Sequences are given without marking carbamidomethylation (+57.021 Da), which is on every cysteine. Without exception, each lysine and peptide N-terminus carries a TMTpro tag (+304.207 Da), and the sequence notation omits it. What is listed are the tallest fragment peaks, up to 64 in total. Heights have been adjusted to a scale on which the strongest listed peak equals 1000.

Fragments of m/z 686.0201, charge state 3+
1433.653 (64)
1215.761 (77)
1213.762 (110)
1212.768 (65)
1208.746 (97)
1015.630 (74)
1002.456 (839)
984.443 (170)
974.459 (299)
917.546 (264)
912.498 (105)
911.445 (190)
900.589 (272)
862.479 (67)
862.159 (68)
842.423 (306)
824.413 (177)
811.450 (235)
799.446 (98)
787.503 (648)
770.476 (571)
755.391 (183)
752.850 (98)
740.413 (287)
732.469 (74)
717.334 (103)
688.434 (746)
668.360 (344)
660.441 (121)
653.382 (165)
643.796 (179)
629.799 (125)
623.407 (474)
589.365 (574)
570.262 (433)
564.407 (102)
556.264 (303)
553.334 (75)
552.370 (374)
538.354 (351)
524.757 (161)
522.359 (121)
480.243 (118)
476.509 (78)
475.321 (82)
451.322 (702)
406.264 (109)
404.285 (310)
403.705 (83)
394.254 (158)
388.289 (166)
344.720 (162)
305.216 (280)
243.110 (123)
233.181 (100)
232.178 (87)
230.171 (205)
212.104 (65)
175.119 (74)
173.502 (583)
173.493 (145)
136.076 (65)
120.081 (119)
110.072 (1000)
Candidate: TFDSSCHFFATK
Reliability: very high, 99%
Mods: only the fixed ones
Formula: C81[13C]14H140N18[15N]4O26S
Error: +0.2 ppm
Intensity explained: 48%
Bond coverage: 11 of 11
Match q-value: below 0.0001
Protein: SPARC (Sparc, P07214)
Precursor neutral mass: 2055.038 Da
Residues the ladder does not order: none
Identified fragments:
1433.653 (64) "b9+"
1215.761 (77) "unknown"
1213.762 (110) "unknown"
1212.768 (65) "unknown"
1208.746 (97) "unknown"
1015.630 (74) "unknown"
1002.456 (839) "b6+"
984.443 (170) "b6-H2O+"
974.459 (299) "a6+"
917.546 (264) "y5+"
912.498 (105) "unknown"
911.445 (190) "unknown"
900.589 (272) "unknown"
862.479 (67) "unknown"
862.159 (68) "unknown"
842.423 (306) "b5+"
824.413 (177) "b5-H2O+"
811.450 (235) "unknown"
799.446 (98) "unknown"
787.503 (648) "unknown"
770.476 (571) "y4+"
755.391 (183) "b4+"
752.850 (98) "b10++"
740.413 (287) "unknown"
732.469 (74) "unknown"
717.334 (103) "b9++"
688.434 (746) "unknown"
668.360 (344) "b3+"
660.441 (121) "unknown"
653.382 (165) "unknown"
643.796 (179) "b8++"
629.799 (125) "unknown"
623.407 (474) "y3+"
589.365 (574) "unknown"
570.262 (433) "b7++"
564.407 (102) "unknown"
556.264 (303) "unknown"
553.334 (75) "b2+"
552.370 (374) "y2+"
538.354 (351) "unknown"
524.757 (161) "unknown"
522.359 (121) "unknown"
480.243 (118) "unknown"
476.509 (78) "unknown"
475.321 (82) "unknown"
451.322 (702) "y1+"
406.264 (109) "b1+"
404.285 (310) "unknown"
403.705 (83) "unknown"
394.254 (158) "unknown"
388.289 (166) "unknown"
344.720 (162) "unknown"
305.216 (280) "tag ion"
243.110 (123) "unknown"
233.181 (100) "unknown"
232.178 (87) "unknown"
230.171 (205) "unknown"
212.104 (65) "unknown"
175.119 (74) "unknown"
173.502 (583) "unknown"
173.493 (145) "unknown"
136.076 (65) "unknown"
120.081 (119) "immonium F"
110.072 (1000) "immonium H"

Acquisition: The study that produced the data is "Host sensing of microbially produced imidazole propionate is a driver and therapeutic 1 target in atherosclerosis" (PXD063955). The sample was sourced from Mus musculus. The enzyme used for digestion was trypsin. Note that the data were acquired on Orbitrap Fusion with HCD fragmentation.